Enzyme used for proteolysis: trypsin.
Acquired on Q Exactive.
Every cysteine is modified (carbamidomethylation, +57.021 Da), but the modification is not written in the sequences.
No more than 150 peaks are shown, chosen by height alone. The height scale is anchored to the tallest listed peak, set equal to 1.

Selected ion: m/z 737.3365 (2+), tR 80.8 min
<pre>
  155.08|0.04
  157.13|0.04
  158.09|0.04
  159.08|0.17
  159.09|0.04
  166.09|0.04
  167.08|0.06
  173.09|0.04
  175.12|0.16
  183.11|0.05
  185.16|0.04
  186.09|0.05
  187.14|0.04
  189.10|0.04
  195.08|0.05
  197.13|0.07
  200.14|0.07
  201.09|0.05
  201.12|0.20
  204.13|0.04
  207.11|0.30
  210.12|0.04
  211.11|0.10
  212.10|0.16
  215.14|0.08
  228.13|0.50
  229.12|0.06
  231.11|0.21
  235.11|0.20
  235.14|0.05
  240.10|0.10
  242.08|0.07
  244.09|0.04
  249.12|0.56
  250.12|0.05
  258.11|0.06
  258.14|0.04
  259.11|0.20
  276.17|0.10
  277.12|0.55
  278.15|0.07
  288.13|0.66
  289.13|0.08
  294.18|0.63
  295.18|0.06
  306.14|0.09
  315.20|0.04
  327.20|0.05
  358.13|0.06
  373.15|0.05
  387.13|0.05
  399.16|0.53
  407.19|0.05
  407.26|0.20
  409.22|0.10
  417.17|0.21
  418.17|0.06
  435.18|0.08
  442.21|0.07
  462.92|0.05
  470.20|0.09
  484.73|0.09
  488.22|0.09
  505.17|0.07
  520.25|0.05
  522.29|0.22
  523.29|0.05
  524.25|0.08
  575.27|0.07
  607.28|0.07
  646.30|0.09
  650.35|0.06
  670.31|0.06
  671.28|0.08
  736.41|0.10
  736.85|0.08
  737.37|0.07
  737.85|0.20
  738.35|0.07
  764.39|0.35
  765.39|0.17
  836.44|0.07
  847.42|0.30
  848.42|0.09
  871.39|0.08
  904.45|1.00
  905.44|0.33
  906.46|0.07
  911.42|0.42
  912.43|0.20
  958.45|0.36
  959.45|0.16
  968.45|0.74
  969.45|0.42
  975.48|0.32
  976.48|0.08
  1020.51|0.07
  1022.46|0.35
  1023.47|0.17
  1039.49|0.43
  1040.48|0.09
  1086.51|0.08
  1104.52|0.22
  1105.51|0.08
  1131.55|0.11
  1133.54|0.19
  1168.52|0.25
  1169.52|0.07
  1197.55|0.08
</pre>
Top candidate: EFGTAPSIM(ox)DYAR
P(correct): 99%
Next best: nothing close
PTMs: oxidation on M9 | Monoisotopic mass: 1472.6606 Da | Error: -1.4 ppm | Matched intensity: 38%
Identified fragments:
* 158.09 = y1-NH3
* 175.12 = y1
* 249.12 = a2
* 250.12 = a2 isotope
* 259.11 = b2-H2O
* 277.12 = b2
* 306.14 = a3
* 407.19 = a4
* 409.22 = y3
* 417.17 = b4-H2O
* 435.18 = b4
* 484.73 = y8²⁺
* 488.22 = b5-H2O
* 520.25 = y9²⁺
* 524.25 = y4
* 607.28 = y5-CH4SO
* 671.28 = y5
* 871.39 = y7
* 904.45 = y8-CH4SO
* 905.44 = y8-CH4SO isotope
* 968.45 = y8
* 969.45 = y8 isotope
* 975.48 = y9-CH4SO
* 976.48 = y9-CH4SO isotope
* 1022.46 = y9-NH3
* 1039.49 = y9
* 1040.48 = y9 isotope
* 1197.55 = y11